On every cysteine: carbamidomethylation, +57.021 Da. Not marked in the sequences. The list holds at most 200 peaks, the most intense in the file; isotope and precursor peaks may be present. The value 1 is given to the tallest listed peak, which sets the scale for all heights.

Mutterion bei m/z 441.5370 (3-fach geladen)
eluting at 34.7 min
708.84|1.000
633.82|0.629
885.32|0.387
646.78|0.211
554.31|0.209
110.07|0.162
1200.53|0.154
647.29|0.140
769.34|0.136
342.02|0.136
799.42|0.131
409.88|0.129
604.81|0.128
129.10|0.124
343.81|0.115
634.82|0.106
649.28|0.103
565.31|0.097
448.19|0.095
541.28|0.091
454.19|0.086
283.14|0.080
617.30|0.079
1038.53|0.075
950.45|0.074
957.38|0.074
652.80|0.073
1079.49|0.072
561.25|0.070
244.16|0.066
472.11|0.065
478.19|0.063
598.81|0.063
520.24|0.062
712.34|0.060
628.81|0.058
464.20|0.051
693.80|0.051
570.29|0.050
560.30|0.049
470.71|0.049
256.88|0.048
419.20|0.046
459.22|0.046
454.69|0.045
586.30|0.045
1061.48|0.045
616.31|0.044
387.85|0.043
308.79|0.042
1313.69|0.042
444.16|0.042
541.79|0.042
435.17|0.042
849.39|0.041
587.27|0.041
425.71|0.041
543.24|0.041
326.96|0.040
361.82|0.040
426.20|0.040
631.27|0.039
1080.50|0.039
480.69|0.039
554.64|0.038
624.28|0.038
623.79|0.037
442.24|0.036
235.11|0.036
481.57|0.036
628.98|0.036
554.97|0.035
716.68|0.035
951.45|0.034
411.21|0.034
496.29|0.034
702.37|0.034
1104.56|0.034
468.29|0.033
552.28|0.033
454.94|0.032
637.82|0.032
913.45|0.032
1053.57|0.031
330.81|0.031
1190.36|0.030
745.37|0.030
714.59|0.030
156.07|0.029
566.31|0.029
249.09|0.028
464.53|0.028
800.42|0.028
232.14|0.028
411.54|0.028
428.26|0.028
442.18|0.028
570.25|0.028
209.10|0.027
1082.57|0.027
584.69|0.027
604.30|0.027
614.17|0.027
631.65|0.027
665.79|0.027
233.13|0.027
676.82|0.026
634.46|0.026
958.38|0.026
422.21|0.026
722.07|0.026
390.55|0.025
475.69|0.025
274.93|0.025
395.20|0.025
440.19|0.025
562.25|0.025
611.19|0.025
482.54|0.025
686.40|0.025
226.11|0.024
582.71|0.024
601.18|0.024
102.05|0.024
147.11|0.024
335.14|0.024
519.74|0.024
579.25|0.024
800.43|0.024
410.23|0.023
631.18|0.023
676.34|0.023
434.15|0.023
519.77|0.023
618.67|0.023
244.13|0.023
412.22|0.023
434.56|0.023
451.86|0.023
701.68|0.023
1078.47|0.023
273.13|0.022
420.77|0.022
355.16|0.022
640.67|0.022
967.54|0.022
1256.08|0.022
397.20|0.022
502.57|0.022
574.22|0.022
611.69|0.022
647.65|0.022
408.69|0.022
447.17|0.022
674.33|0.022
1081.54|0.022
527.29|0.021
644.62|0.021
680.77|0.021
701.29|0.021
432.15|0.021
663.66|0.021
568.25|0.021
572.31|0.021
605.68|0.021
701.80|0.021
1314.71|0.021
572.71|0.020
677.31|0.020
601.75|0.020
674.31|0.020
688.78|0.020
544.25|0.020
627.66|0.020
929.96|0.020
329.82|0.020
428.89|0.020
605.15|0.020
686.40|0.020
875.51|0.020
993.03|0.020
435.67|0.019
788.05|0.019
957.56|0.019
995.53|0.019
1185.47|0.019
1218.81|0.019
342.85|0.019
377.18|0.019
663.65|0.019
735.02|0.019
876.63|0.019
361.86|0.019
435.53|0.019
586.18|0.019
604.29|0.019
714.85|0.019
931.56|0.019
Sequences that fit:
* DKETSIEETDR | probable, 90%
Formula: C52H87N15O25
Calculated mass: 1321.5998 Da
Precursor mass error: -8.0 ppm
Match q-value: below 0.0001
Source protein: Glyceraldehyde-3-phosphate dehydrogenase (gap, A0A1N5SRL4)
Protein's organism: Cuniculiplasma divulgatum
Observed mass: 1321.589 Da
Residues whose order the peaks leave open: E8-R11
What each peak is: 244.13 b2, 355.16 b3-H2O, 520.24 y4, 543.24 b5-H2O, 561.25 b5, 604.30 y10(2+), 631.27 y5-H2O, 649.28 y5, 674.33 b6, 849.39 y7, 950.45 y8, 951.45 y8 M+1, 1061.48 y9-H2O, 1079.49 y9

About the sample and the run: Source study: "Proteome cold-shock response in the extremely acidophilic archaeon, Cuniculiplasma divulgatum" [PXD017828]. Sample: Cuniculiplasma divulgatum. The sample: strain: S5 (JCM 30642T); material: cells; medium: modified DSMZ medium 88. Digestion of the proteins employed trypsin.